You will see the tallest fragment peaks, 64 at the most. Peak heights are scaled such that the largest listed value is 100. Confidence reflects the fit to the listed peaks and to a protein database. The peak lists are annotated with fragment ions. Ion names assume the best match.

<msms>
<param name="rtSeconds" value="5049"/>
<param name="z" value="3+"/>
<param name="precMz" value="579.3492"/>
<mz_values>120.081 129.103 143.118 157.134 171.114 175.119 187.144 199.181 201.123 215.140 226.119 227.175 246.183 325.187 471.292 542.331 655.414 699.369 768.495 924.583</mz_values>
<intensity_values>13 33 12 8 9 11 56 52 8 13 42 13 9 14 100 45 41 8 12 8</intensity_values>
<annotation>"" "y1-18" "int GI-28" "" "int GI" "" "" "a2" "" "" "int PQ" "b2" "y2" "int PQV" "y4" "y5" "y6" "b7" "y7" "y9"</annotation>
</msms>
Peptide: LLEGTQGIGVILAPQVK
Probability correct: 99%
Modifications: none; Precursor mass error: +0.8 ppm; Intensity explained: 78%; Backbone bonds with an ion: 8 of 16; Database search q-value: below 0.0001

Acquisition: Taxon: Microbacterium sp. Conditions of this sample: strain: HG3. Proteolysis: trypsin. Tandem mass spectra were obtained on Q Exactive HF.